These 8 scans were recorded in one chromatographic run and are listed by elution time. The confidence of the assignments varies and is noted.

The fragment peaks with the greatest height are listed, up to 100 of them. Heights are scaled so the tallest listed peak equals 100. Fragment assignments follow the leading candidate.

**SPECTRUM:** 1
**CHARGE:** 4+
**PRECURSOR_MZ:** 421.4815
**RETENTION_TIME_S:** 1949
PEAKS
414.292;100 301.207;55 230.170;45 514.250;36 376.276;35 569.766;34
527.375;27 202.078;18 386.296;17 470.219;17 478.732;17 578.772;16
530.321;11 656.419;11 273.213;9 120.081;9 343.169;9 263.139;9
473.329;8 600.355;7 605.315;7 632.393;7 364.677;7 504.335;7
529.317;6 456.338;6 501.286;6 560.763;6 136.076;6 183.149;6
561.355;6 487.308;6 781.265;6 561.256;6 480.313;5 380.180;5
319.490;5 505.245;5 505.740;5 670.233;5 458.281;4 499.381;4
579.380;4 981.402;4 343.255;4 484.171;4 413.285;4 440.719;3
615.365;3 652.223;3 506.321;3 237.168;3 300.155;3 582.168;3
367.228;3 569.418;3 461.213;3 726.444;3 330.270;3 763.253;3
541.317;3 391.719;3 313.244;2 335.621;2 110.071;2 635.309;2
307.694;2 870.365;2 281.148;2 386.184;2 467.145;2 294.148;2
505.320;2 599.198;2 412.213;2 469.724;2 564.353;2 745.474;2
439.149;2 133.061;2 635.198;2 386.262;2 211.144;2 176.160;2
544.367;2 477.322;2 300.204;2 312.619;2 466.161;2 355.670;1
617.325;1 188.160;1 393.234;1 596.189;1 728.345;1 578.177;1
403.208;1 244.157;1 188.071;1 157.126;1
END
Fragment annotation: 376.276 = y1+ +K(tmt); 504.335 = y2+ +Q; 561.355 = y3+ +G; 728.345 = y4+ +E(ca); 364.677 = y4++; 478.732 = y6++ +DI; 514.250 = y7++ +A; 578.772 = y8++ +E; 635.309 = y9++ +I; 301.207 = b1+ +(tmt)-A; 414.292 = b2+ +L; 527.375 = b3+ +I; 656.419 = b4+ +E; 487.308 = y2-NH3+; 244.157 = y2-NH3++; 355.670 = y4-H2O++; 412.213 = y5-H2O++; 469.724 = y6-H2O++; 470.219 = y6-NH3++; 505.245 = y7-H2O++; 505.740 = y7-NH3++; 569.766 = y8-H2O++; 273.213 = a1+; 386.296 = a2+; 499.381 = a3+; 300.155 = internal ADI; 466.161 = internal IE(ca)GQ; 467.145 = internal ADIE(ca); 230.170 = cleaved tag
ID: (tmt)-ALIEADIEGQK(tmt) with a calcium ion in place of two protons (+37.947 Da) (unlocalised)
Confidence: 0.90
Could also be: none in contention

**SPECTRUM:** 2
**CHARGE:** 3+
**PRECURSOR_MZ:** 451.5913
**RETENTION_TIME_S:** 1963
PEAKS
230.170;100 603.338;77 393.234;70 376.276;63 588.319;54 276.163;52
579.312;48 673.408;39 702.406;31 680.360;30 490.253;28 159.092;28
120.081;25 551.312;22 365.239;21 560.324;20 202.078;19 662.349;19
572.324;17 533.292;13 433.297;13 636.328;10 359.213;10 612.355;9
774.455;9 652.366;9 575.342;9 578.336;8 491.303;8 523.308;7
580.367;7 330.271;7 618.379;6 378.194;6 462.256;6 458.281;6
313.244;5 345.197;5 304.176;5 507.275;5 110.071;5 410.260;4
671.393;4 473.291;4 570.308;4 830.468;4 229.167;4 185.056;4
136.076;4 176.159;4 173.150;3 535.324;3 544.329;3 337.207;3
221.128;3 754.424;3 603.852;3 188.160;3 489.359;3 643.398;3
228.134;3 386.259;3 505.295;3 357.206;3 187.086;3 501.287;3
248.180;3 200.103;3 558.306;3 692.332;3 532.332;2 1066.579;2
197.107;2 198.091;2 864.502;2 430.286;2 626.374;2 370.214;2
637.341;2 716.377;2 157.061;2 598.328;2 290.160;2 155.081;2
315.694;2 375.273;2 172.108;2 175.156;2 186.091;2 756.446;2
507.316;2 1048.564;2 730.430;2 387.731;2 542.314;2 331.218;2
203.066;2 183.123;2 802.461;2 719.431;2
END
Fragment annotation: 376.276 = y1+ +K(tmt); 491.303 = y2+ +D; 560.324 = y3+ +S(-h2o); 673.408 = y4+ +L; 337.207 = y4++; 774.455 = y5+ +T; 387.731 = y5++; 393.234 = b1+ +(tmt)-Y; 579.312 = b2+ +W; 680.360 = b3+ +T; 473.291 = y2-H2O+; 542.314 = y3-H2O+; 756.446 = y5-H2O+; 662.349 = b3-H2O+; 365.239 = a1+; 551.312 = a2+; 652.366 = a3+; 136.076 = Imm-Y; 159.092 = Imm-W; 230.170 = cleaved tag
ID: (tmt)-YWTLS(-h2o)DK(tmt)
Confidence: 0.90
Could also be: none in contention

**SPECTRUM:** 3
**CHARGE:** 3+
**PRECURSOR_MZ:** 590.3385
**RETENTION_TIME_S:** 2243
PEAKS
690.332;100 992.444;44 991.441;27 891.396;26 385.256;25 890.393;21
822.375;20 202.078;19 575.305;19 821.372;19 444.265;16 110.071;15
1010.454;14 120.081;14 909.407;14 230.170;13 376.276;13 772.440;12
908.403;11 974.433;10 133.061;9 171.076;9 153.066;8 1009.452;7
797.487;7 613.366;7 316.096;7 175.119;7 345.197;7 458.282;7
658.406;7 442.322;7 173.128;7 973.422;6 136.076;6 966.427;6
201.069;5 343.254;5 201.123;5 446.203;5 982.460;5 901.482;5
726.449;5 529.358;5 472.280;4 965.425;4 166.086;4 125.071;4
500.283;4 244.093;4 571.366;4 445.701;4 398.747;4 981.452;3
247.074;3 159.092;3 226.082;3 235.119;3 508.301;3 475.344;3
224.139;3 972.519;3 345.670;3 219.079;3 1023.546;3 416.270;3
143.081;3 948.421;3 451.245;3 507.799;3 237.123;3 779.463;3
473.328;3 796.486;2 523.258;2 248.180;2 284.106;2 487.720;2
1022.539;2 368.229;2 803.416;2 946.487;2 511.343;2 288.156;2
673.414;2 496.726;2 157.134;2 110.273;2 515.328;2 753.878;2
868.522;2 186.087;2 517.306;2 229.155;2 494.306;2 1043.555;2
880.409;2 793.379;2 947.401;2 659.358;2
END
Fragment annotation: 175.119 = y1+ +R; 385.256 = y3+ +PL; 500.283 = y4+ +D; 613.366 = y5+ +I; 726.449 = y6+ +I; 797.487 = y7+ +A; 868.522 = y8+ +A; 343.254 = b1+ +(tmt)-I; 442.322 = b2+ +V; 529.358 = b3+ +S; 772.440 = b5+ +EN; 901.482 = b6+ +E; 972.519 = b7+ +A; 1043.555 = b8+ +A; 368.229 = y3-NH3+; 511.343 = b3-H2O+; 230.170 = cleaved tag
ID: (tmt)-IVSENEAAIIDPLR
Confidence: 0.90
Could also be: none in contention
Cleavage: one end was not made by the enzyme

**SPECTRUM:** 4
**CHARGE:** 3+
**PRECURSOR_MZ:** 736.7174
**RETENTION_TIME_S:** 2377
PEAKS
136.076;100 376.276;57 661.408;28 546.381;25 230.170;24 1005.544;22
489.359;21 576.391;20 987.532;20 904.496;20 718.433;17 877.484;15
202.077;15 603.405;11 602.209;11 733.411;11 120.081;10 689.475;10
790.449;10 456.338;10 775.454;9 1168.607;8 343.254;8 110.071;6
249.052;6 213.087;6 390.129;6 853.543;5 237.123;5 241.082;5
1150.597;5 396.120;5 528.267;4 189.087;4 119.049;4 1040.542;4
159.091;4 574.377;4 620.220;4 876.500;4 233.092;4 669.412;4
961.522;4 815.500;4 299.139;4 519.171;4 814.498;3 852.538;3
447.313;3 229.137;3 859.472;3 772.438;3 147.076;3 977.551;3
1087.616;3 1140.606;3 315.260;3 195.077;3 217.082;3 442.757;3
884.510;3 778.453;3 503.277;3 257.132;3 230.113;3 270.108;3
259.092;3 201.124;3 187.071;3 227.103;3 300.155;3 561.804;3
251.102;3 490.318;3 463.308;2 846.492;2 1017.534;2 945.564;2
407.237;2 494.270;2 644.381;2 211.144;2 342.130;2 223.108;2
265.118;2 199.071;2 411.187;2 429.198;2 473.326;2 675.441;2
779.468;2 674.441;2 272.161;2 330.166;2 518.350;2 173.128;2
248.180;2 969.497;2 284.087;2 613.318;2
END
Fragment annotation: 376.276 = y1+ +K(tmt); 489.359 = y2+ +L; 546.381 = y3+ +G; 661.408 = y4+ +N(deam); 790.449 = y5+ +E; 877.484 = y6+ +S; 1040.542 = y7+ +Y; 343.254 = b1+ +(tmt)-I; 456.338 = b2+ +L; 603.405 = b3+ +F; 718.433 = b4+ +N(deam); 775.454 = b5+ +G; 904.496 = b6+ +E; 1005.544 = b7+ +T; 1168.607 = b8+ +Y; 644.381 = y4-NH3+; 772.438 = y5-H2O+; 859.472 = y6-H2O+; 987.532 = b7-H2O+; 1150.597 = b8-H2O+; 315.260 = a1+; 876.500 = a6+; 977.551 = a7+; 1140.606 = a8+; 187.071 = internal GE; 189.087 = internal SE-CO; 199.071 = internal SE-H2O; 217.082 = internal SE; 223.108 = internal YS-CO; 233.092 = internal YS-H2O; 237.123 = internal TY-CO; 251.102 = internal YS; 265.118 = internal TY; 120.081 = Imm-F; 136.076 = Imm-Y; 230.170 = cleaved tag
ID: (tmt)-ILFN(deam)GETYYSEN(deam)GLK(tmt)
Confidence: 0.99
Could also be: none in contention

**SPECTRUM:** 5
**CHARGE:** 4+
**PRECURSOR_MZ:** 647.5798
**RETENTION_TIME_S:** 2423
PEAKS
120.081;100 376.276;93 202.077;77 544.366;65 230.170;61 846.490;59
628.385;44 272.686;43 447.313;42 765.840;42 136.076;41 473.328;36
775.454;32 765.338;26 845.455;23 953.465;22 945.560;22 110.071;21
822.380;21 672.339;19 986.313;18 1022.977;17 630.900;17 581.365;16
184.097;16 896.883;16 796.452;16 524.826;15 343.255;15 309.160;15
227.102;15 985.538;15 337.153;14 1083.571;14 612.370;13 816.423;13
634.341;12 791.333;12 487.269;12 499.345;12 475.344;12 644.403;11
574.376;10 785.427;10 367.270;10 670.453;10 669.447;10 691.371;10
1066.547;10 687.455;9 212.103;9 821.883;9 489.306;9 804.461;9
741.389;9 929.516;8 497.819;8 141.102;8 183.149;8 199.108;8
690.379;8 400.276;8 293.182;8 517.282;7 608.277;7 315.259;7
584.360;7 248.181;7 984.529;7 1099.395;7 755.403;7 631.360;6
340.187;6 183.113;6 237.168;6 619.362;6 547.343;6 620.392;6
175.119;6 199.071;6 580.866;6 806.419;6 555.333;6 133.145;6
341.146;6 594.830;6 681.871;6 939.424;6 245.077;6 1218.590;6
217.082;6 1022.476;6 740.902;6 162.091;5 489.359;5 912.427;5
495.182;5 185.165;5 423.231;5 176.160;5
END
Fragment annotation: 376.276 = y1+ +K(tmt); 447.313 = y2+ +A; 544.366 = y3+ +P; 272.686 = y3++; 608.277 = y9++; 765.338 = y12++ +GQE; 821.883 = y13++ +L; 343.255 = b1+ +(tmt)-I; 400.276 = b2+ +G; 499.345 = b3+ +V; 628.385 = b4+ +E; 775.454 = b5+ +F; 846.490 = b6+ +A; 945.560 = b7+ +V; 315.259 = a1+; 341.146 = internal GDPA; 120.081 = Imm-F; 230.170 = cleaved tag; 765.840 = y12++ iso1
ID: (tmt)-IGVEFAVLGQEESC(cam)TGDPAK(tmt) + a sodium ion in place of a proton (+21.982 Da) (site open)
Confidence: 0.90
Could also be: none in contention

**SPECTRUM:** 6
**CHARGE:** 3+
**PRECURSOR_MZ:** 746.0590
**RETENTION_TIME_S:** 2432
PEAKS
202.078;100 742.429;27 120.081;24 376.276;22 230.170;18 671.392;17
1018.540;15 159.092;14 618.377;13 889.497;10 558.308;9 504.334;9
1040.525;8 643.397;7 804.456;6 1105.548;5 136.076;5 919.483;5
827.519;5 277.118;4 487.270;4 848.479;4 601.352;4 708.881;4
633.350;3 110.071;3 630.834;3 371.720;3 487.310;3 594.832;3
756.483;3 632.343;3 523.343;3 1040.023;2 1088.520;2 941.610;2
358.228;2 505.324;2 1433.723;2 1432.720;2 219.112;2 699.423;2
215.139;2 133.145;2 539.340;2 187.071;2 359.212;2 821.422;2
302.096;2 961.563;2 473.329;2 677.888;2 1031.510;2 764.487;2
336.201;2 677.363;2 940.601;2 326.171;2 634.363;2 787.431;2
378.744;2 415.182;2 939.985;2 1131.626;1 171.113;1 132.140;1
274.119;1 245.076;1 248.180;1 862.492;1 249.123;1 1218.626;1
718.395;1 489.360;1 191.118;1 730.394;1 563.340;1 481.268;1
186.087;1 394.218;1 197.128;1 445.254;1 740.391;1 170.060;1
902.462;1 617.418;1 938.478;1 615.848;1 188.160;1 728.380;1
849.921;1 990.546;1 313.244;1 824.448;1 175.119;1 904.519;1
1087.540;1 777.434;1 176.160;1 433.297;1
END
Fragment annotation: no ion series assigned
ID: not identified

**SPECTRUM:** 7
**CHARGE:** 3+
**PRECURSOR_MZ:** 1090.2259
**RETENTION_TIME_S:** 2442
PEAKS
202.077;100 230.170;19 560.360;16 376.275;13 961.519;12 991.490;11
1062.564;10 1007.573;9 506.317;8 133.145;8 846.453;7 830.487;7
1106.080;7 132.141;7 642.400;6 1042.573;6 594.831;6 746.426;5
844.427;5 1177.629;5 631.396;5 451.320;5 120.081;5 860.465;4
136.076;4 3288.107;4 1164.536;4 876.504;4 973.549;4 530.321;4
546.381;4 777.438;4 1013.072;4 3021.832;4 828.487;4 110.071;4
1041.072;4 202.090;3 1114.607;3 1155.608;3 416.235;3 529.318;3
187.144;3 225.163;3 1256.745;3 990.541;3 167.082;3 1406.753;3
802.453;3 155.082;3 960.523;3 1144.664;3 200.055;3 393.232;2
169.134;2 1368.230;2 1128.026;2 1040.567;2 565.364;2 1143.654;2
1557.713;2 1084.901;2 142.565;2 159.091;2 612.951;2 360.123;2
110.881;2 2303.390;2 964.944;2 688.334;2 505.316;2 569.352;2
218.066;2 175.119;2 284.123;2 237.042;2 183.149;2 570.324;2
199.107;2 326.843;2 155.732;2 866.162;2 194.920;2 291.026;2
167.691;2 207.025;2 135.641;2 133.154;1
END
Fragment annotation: 376.275 = y1+ +K(tmt); 560.360 = y3+ +PS; 631.396 = y4+ +A; 746.426 = y5+ +D; 860.465 = y6+ +N; 973.549 = y7+ +I; 1143.654 = y9+ +GL; 1256.745 = y10+ +L; 393.232 = b1+ +(tmt)-Y; 506.317 = b2+ +L; 846.453 = b5+ +PNE; 1042.573 = b7+ +PV; 136.076 = Imm-Y; 230.170 = cleaved tag; 1144.664 = y9+ iso1
ID: (tmt)-YLPNEPVANDEM(ox)ETYLGLINDAPSK(tmt) with an M+1 precursor
Confidence: 0.98
Could also be: none in contention

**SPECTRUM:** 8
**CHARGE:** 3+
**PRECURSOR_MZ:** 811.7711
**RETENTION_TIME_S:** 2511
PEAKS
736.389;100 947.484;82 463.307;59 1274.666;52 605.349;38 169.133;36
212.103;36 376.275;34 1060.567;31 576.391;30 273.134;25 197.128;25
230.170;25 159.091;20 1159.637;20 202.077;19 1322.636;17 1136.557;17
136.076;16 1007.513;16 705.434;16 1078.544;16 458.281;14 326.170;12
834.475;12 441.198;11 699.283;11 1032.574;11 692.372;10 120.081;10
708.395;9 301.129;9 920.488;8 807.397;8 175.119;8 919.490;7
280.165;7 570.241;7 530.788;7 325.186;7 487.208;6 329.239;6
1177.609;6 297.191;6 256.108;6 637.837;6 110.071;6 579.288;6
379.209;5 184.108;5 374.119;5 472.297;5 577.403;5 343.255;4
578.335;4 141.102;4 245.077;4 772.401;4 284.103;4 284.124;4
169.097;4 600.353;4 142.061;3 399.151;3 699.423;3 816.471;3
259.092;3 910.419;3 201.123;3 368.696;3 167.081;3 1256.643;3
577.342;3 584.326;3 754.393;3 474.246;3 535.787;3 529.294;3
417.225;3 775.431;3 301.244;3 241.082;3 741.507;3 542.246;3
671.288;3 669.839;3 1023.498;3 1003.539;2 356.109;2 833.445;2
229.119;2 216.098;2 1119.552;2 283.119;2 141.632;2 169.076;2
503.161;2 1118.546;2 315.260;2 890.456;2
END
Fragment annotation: 376.275 = y1+ +K(tmt); 463.307 = y2+ +S; 576.391 = y3+ +I; 705.434 = y4+ +E; 834.475 = y5+ +E; 1078.544 = y7+ +ED; 1177.609 = y8+ +V; 1274.666 = y9+ +P; 637.837 = y9++; 329.239 = b1+ +(tmt)-V; 458.281 = b2+ +E; 605.349 = b3+ +F; 736.389 = b4+ +M; 833.445 = b5+ +P; 947.484 = b6+ +N; 1060.567 = b7+ +I; 1159.637 = b8+ +V; 816.471 = y5-H2O+; 301.244 = a1+; 708.395 = a4+; 919.490 = a6+; 1032.574 = a7+; 169.133 = internal VP-CO; 184.108 = internal PN-CO; 197.128 = internal VP; 201.123 = internal IS; 212.103 = internal PN; 229.119 = internal VE; 241.082 = internal EE-H2O; 245.077 = internal ED; 259.092 = internal EE; 325.186 = internal PNI; 326.170 = internal PVE; 356.109 = internal EDE-H2O; 374.119 = internal EDE; 441.198 = internal PVED; 503.161 = internal EDEE; 570.241 = internal PVEDE; 699.283 = internal PVEDEE; 120.081 = Imm-F; 230.170 = cleaved tag; 920.488 = a6+ iso1
ID: (tmt)-VEFMPNIVPVEDEEISK(tmt)
Confidence: 0.99
Could also be: none in contention
Cleavage: one end was not made by the enzyme

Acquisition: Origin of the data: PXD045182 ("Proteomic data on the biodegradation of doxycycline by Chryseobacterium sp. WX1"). Organism(s): Chryseobacterium sp. P567. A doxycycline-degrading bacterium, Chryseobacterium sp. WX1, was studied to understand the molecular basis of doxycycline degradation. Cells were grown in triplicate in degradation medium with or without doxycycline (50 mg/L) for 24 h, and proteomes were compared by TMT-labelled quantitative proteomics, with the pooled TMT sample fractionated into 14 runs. Experimental condition: strain: WX1; material: cells; time: 24 h; medium: doxycycline degradation medium. Protease used: trypsin. The peptide ions were fragmented by HCD; the mass spectrometer was Orbitrap Exploris 480.